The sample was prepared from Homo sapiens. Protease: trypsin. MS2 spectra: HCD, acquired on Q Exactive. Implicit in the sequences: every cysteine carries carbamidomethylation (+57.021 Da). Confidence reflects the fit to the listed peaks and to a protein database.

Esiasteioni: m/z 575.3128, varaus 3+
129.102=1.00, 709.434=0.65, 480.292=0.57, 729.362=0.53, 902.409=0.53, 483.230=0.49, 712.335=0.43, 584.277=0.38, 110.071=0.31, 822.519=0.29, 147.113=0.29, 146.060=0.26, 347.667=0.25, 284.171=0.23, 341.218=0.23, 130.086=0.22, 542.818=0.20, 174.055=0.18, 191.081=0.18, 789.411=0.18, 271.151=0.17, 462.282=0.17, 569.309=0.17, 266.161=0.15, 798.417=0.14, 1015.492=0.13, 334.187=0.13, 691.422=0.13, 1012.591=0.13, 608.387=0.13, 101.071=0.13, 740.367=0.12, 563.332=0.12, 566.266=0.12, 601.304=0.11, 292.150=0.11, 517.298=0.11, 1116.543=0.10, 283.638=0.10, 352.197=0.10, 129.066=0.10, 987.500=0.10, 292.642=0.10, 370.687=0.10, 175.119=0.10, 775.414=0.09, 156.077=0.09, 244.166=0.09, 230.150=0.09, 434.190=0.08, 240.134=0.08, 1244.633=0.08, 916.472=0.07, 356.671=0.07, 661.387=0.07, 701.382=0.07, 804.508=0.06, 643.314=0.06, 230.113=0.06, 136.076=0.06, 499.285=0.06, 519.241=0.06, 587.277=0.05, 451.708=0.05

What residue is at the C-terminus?
Residue: lysine (K).

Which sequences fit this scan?
RNPDTQW[Trp->Kynurenin]ITKPVHK (highly likely, 90%)

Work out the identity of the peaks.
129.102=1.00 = y1-H2O, 709.434=0.65 = y6, 480.292=0.57 = y4, 729.362=0.53 = n/a, 902.409=0.53 = b7, 483.230=0.49 = b4, 712.335=0.43 = b6, 584.277=0.38 = b5, 110.071=0.31 = Imm-H, 822.519=0.29 = y7, 147.113=0.29 = y1, 146.060=0.26 = n/a, 347.667=0.25 = b6-H2O^2+, 284.171=0.23 = y2, 341.218=0.23 = n/a, 130.086=0.22 = y1-NH3, 542.818=0.20 = n/a, 174.055=0.18 = n/a, 191.081=0.18 = n/a, 789.411=0.18 = b13^2+, 271.151=0.17 = b2, 462.282=0.17 = y4-H2O, 569.309=0.17 = prec-H2O^3+, 266.161=0.15 = y2-H2O, 798.417=0.14 = n/a, 1015.492=0.13 = b8, 334.187=0.13 = internal-PVH, 691.422=0.13 = y6-H2O, 1012.591=0.13 = y8, 608.387=0.13 = y5, 101.071=0.13 = Imm-Q, 740.367=0.12 = n/a, 563.332=0.12 = n/a, 566.266=0.12 = b5-H2O, 601.304=0.11 = n/a, 292.150=0.11 = n/a, 517.298=0.11 = n/a, 1116.543=0.10 = b9, 283.638=0.10 = b5-H2O^2+, 352.197=0.10 = n/a, 129.066=0.10 = n/a, 987.500=0.10 = a8, 292.642=0.10 = b5^2+, 370.687=0.10 = n/a, 175.119=0.10 = n/a, 775.414=0.09 = y13-H2O^2+, 156.077=0.09 = n/a, 244.166=0.09 = n/a, 230.150=0.09 = internal-TK, 434.190=0.08 = n/a, 240.134=0.08 = n/a, 1244.633=0.08 = b10, 916.472=0.07 = n/a, 356.671=0.07 = b6^2+, 661.387=0.07 = n/a, 701.382=0.07 = n/a, 804.508=0.06 = y7-H2O, 643.314=0.06 = n/a, 230.113=0.06 = internal-TQ, 136.076=0.06 = n/a, 499.285=0.06 = n/a, 519.241=0.06 = n/a, 587.277=0.05 = n/a, 451.708=0.05 = b7^2+

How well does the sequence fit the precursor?
Calculated m/z: 575.3128; error: 0.0 ppm.

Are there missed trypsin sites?
1, after R1.

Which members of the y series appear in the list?
y1, y2, y4, y5, y6, y7 and y8.